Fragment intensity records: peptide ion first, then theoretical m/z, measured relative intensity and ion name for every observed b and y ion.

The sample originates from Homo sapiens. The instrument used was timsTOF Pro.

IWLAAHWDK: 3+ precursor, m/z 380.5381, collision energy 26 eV
262.1397, 100 y2
300.1707, 95 b2
448.2191, 75 y3
585.2780, 75 y4
656.3151, 59 y5
727.3522, 31 y6
840.4363, 73 y7

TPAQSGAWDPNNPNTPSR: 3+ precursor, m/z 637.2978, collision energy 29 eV
336.1772, 75 y6^2
359.2037, 40 y3
393.1987, 52 y7^2
398.2034, 44 b4
460.2514, 48 y4
485.2354, 57 b5
498.7465, 96 y9^2
542.2569, 20 b6
556.2599, 60 y10^2
574.2944, 57 y5
613.2940, 77 b7
649.2996, 49 y11^2
671.3471, 100 y6
684.8182, 44 y12^2
713.3289, 55 y13^2
785.3900, 34 y7
799.3734, 29 b8
899.4330, 22 y8
914.4003, 100 b9
996.4857, 48 y9
1125.4960, 33 b11
1239.5389, 11 b12

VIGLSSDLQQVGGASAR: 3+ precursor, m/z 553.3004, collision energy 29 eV
270.1812, 25 b3
333.1881, 18 y3
383.2653, 15 b4
461.2467, 13 y5
518.2681, 100 y6
617.3365, 45 y7
672.3563, 37 b7
723.3708, 21 y15^2
745.3951, 19 y8
785.4404, 10 b8
873.4537, 8 y9
986.5378, 18 y10
1041.5575, 23 b10